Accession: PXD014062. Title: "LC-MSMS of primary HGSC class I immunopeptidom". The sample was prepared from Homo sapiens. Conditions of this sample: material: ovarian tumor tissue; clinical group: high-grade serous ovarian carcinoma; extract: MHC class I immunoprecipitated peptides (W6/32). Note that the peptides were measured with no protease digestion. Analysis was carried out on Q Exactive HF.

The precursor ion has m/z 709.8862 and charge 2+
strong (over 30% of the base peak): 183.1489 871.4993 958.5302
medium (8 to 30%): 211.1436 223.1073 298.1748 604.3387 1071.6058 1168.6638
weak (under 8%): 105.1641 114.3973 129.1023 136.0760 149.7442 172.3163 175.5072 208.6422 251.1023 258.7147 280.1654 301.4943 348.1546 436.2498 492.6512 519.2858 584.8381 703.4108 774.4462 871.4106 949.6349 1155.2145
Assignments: y5 604.34, y6 +V 703.41, y7 +A 774.45, y8 +P 871.50, y8^2+ 436.25, y9 +S 958.53, y10 +I 1071.61, y11 +P 1168.66, y11^2+ 584.84, b2 +SY 251.10, b3 +P 348.15, a2 223.11, int. PI-28 183.15, int. PI 211.14, int. PIS-18 280.17, int. PIS 298.17, imm Y 136.08
Best hit: SYPISPAVSRTQL [almost certain, 99%]
Chemical formula: C63H103N17O20 | Monoisotopic mass: 1417.7565 Da | Explained intensity: 91% | Bonds covered: 7 of 12 | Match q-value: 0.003 | Protein: Plectin (PLEC, Q15149) | Protein positions: 4392-4404 | Species: Homo sapiens | Neutral mass: 1417.758 Da